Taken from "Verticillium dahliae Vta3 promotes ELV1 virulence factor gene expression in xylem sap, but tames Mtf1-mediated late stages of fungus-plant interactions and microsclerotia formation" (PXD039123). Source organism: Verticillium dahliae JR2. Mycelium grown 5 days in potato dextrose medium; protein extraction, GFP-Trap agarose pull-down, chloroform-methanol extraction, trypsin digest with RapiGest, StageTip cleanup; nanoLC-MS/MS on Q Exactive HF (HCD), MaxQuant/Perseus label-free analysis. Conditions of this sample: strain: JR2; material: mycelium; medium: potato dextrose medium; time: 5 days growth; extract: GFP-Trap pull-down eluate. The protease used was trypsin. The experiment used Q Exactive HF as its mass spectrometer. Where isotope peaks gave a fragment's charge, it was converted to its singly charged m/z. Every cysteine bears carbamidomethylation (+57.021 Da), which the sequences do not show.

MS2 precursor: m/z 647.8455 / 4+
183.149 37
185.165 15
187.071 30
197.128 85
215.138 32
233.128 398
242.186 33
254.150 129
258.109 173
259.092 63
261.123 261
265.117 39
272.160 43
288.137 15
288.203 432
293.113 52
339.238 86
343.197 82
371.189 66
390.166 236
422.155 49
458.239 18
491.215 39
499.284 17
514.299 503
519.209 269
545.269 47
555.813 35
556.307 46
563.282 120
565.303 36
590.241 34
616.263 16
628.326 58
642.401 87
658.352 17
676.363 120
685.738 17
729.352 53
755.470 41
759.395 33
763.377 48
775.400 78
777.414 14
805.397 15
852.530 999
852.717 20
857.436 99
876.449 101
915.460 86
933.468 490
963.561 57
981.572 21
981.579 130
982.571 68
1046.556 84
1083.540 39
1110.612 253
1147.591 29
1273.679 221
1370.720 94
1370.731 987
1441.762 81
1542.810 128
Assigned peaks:
mz,ion
852.530,y7
1370.731,y11
514.299,y4
933.468,b9
288.203,y2
233.128,internal PY-CO
519.209,internal PYEE
261.123,internal PY
1110.612,y9
390.166,internal PYE
1273.679,y10
258.109,b3
254.150,internal TGI-H2O
1542.810,y13
876.449,b8
642.401,y5
339.238,internal PLK
915.460,b9-H2O
197.128,internal IT-H2O
1046.556,b10
343.197,a4
1441.762,y12
775.400,b7
371.189,b4
259.092,internal EE
628.326,b6
963.561,y8-H2O
293.113,internal YE
422.155,internal YEE
272.160,internal TGI
755.470,y6
265.117,internal YE-CO
565.303,b11-H2O²⁺
555.813,y9²⁺
242.186,internal IK
215.138,internal IT
187.071,internal GE
1147.591,b11
981.572,y8
458.239,b9-H2O²⁺
658.352,b13²⁺
499.284,b5
616.263,internal PYEEP
Peptide call: AGEIKEFTGITAPYEEPLKPEIR
Estimated confidence: 0.99
Molecular formula: C118H186N28O37
Theoretical neutral mass: 2587.3534 Da
Bond coverage: 18 of 22
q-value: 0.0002
Source protein: Adenylyl-sulfate kinase (BJF96_g7564, A0A2J8BWN4)
Measured neutral mass: 2587.353 Da
Stretches of unproven order: A1-E3, P20-E21, I22-R23